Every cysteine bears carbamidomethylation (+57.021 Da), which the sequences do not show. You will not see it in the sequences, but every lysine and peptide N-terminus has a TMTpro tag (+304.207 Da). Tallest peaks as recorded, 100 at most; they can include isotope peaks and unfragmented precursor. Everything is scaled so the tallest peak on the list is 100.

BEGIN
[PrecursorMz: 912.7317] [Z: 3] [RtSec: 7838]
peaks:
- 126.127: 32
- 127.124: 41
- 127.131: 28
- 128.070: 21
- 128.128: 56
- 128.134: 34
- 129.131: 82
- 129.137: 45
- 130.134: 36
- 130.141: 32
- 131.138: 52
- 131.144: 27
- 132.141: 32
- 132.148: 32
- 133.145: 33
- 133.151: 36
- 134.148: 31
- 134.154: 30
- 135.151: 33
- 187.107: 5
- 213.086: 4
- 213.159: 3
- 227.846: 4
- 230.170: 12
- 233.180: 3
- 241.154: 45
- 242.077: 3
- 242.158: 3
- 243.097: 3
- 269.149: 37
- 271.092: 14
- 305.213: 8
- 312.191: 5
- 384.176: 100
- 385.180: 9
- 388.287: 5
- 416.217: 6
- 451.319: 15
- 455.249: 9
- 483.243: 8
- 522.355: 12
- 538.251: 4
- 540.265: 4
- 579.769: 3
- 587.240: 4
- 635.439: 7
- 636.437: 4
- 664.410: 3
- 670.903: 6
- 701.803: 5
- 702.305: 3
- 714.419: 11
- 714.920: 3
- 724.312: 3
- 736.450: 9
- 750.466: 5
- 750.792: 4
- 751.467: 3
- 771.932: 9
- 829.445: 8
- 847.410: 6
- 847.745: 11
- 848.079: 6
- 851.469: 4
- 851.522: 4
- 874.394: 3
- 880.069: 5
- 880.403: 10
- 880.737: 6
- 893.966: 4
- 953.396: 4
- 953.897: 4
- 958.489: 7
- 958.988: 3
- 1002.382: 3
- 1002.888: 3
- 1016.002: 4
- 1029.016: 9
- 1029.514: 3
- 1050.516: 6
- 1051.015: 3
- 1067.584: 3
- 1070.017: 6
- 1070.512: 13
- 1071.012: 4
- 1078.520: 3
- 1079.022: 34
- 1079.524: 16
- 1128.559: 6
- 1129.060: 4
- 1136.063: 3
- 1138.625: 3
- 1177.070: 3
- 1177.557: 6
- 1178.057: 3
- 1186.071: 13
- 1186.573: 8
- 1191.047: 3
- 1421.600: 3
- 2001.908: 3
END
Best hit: GRES(ph)DEDT(ph)EDASETDLAK 0.90
Mods: phosphorylation on S4 and phosphorylation on T8
Elemental formula: C92[13C]14H174N24[15N]4O51P2
Error: +0.9 ppm
Intensity explained: 58%
Bonds covered: 7 of 17
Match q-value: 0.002
From protein: Sin3 histone deacetylase corepressor complex component SDS3 (SUDS3, Q9H7L9)
Location: 42-59
Labelled peaks: tag reporter 126.127, tag reporter 127.124, tag reporter 127.131, tag reporter 128.128, tag reporter 128.134, tag reporter 129.131, tag reporter 129.137, tag reporter 130.134, tag reporter 130.141, tag reporter 131.138, tag reporter 131.144, tag reporter 132.141, tag reporter 132.148, tag reporter 133.145, tag reporter 133.151, tag reporter 134.148, tag reporter 134.154, tag reporter 135.151, tag ion 305.213, b5-H3PO4++ 416.217, y1 451.319, y2 522.355, b7-H3PO4++ 538.251, b7++ 587.240, y3 635.439, y4 750.466, y4 isotope 751.467, prec-H3PO4+++ 880.069, prec-H3PO4+++ isotope 880.403, prec-H3PO4+++ 2nd isotope 880.737, y14-NH3++ 953.396, y14-NH3++ isotope 953.897, b15-H3PO4++ 1002.382, b15-H3PO4++ isotope 1002.888, y7 1067.584, y8 1138.625

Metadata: Sample from Homo sapiens. Conditions of this sample: method: TMTpro 18-plex, Orbitrap HCD MS2. Proteins were cut into peptides with trypsin. Note that fragmentation was by HCD.